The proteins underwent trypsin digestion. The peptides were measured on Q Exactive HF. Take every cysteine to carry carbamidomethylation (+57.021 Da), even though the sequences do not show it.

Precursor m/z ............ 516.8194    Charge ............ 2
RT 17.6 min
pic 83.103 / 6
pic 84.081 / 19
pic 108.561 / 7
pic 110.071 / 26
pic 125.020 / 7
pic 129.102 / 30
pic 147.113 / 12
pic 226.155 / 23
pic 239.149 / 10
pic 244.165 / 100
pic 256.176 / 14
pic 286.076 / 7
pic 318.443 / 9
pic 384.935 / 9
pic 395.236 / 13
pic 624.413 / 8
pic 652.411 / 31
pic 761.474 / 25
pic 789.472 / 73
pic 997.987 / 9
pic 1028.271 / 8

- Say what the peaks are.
  - y1 +K, 147.113
- y2 +P, 244.165
- b2 +VR, 256.176
- b6, 652.411
- b7 +H, 789.472
- b7^2+, 395.236
- y1-H2O, 129.102
- y2-H2O, 226.155
- b2-NH3, 239.149
- a7, 761.474
- Imm-K-NH3, 84.081
- Imm-H, 110.071

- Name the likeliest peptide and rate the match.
  VRPSIVHPK (99%)

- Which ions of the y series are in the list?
  y1 and y2.

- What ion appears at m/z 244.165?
  m/z 244.165 is due to y2, that is, the last 2 residues (PK), charge 1+.

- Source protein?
  Stage V sporulation protein AF (BATR1942_09970, A0ABM5LYJ0), residues 476 to 484.

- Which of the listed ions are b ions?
  b2, b6 and b7.